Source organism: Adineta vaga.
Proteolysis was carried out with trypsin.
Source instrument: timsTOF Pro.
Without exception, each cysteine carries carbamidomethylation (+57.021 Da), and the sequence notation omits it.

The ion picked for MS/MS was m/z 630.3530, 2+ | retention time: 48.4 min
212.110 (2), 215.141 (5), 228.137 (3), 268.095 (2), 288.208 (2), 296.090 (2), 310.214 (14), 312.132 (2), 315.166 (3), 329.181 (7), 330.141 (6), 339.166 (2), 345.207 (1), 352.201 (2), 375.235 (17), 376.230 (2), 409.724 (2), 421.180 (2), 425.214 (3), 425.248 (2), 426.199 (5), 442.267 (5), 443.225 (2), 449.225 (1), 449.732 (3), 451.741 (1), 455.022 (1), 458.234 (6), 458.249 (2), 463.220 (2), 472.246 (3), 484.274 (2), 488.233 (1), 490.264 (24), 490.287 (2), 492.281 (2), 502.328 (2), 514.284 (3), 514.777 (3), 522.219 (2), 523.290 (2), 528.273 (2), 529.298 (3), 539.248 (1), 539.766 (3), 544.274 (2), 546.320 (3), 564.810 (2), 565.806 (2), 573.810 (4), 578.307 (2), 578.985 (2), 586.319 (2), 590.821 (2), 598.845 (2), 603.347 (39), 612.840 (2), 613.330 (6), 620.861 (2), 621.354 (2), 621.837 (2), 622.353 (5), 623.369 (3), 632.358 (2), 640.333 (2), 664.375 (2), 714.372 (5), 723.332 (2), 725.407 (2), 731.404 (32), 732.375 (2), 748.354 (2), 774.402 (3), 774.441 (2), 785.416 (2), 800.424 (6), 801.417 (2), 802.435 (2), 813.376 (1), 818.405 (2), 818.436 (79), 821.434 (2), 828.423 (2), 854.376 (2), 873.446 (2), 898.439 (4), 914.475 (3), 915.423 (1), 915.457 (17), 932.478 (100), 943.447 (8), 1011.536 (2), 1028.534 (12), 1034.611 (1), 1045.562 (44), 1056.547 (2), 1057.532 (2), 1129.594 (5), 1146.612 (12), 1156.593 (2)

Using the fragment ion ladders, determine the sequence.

Taking the precursor at m/z 630.3530 with its charge of 2+, we get a neutral mass of 1258.691 Da.

The y ions, taken from the C-terminus, build up from water plus a proton (19.018):
y2 288.208: +269.190 = possibly L/I + R (order not shown)
y3 375.235: +87.027 = S
y4 490.264: +115.029 = D
y5 603.347: +113.083 = L/I
y6 731.404: +128.057 = Q
y7 818.436: +87.032 = S
y8 932.478: +114.042 = N
y9 1045.562: +113.084 = L/I
y10 1146.612: +101.050 = T
From: last y ion; to: whole peptide (MH+); difference: 113.09 = L/I

The b ions, taken from the N-terminus, build up from a proton (1.007):
b2 215.141: +214.134 = possibly L/I + T (order not shown)
b4 442.267: +227.126 = possibly A + R, or L/I + N, or Q + V (order not shown)
b5 529.298: +87.031 = S

What the steps support is LTLNSQLDS(269.190 Da); they leave the rest open. Mass does not tell L from I, so L stands for either.

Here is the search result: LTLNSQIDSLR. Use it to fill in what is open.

- LR: calculated 269.185, observed 269.190
Whole peptide: calculated 1258.688 Da, measured 1258.691.

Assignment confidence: 99%
Fragment ions: 215.141 is b2; 288.208 is y2; 310.214 is b3-H2O; 312.132 is NSQ-H2O internal; 315.166 is LNS internal; 329.181 is TLN internal; 330.141 is NSQ internal; 375.235 is y3; 409.724 is y7^2+; 442.267 is b4; 443.225 is LNSQ internal; 458.234 is y8-NH3^2+; 472.246 is y4-H2O; 490.264 is y4; 514.284 is y9-H2O^2+; 514.777 is y9-NH3^2+; 523.290 is y9^2+; 529.298 is b5; 564.810 is y10-H2O^2+; 573.810 is y10^2+; 586.319 is y5-NH3; 603.347 is y5; 621.354 is parent-H2O^2+; 621.837 is parent-NH3^2+; 640.333 is b6-NH3; 714.372 is y6-NH3; 731.404 is y6; 800.424 is y7-H2O; 801.417 is y7-NH3; 818.436 is y7; 914.475 is y8-H2O; 915.457 is y8-NH3; 932.478 is y8; 1028.534 is y9-NH3; 1045.562 is y9; 1129.594 is y10-NH3; 1146.612 is y10